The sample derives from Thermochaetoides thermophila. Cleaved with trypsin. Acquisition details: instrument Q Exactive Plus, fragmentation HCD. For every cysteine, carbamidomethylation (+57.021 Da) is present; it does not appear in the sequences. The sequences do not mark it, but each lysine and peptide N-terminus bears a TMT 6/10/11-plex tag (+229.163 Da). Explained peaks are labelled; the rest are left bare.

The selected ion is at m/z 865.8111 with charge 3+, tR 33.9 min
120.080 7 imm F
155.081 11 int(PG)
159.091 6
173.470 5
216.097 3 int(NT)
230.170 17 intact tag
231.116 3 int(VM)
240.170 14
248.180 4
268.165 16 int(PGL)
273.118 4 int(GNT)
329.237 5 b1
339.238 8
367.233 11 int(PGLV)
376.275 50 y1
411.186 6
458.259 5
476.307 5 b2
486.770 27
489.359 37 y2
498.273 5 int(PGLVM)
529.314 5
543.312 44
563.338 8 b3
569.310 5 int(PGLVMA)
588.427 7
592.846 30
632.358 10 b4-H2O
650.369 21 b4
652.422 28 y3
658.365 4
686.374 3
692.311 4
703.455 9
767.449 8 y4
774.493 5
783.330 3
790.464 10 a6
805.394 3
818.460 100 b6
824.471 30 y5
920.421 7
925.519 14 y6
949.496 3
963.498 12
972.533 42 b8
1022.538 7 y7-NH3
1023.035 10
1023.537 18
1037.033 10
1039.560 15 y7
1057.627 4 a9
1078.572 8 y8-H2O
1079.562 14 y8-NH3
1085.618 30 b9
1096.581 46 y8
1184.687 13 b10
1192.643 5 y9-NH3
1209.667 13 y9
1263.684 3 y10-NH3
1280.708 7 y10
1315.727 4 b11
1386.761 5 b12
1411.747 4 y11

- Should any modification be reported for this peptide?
  No, none.

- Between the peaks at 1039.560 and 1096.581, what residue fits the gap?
  The difference is 57.021, which corresponds to glycine (G), residue mass 57.021.

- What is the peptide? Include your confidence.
  1. VFSSPAPGLVMAIGNTGDYLK	confident, 99%

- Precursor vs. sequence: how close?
  The deviation from the calculated m/z of 865.8134 is -2.7 ppm.

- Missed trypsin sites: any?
  None.

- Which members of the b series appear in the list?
  b1, b2, b3, b4, b6, b8, b9, b10, b11 and b12.

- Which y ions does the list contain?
  y1, y2, y3, y4, y5, y6, y7, y8, y9, y10 and y11.